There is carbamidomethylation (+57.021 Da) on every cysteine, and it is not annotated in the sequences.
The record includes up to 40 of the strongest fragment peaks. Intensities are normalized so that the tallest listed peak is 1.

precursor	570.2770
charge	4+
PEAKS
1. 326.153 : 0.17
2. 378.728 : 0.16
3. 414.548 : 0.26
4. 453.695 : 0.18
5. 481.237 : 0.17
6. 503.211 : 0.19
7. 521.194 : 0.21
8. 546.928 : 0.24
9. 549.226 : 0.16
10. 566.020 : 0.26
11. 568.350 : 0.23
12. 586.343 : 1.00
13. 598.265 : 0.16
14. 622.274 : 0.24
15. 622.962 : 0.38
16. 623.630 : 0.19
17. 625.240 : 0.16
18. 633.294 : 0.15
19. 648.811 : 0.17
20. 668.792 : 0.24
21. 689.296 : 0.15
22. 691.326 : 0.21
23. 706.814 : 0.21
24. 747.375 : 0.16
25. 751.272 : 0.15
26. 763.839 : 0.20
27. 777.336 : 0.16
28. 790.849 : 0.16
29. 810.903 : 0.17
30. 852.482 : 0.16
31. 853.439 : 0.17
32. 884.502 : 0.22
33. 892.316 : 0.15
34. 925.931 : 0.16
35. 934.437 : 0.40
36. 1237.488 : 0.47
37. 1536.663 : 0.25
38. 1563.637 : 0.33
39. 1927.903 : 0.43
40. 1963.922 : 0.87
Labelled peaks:
  326.153 internal PPM
  378.728 y6^2+
  453.695 b7^2+
  546.928 y13^3+
  566.020 prec-17^4+
  586.343 y4
  622.962 y15^3+
  689.296 b11-17^2+
  884.502 y7
  1963.922 y16
Sequences that fit:
* WKPPMIDNPNYQGIWKPR plus a calcium ion in place of two protons (+37.947 Da), site not determined (about even, 40%)
* none of these (about even, 60%)
Neutral mass: 2277.079 Da

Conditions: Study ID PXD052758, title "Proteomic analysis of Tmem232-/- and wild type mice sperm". Source species: Mus musculus. Recorded for this sample: material: sperm from caudal epididymis; time: 8 weeks old; multiplexed genotypes: Tmem232 knockout and wild type. Protein digestion was performed with trypsin. Measured on timsTOF Pro. Note that fragments of known charge are reported as if singly charged.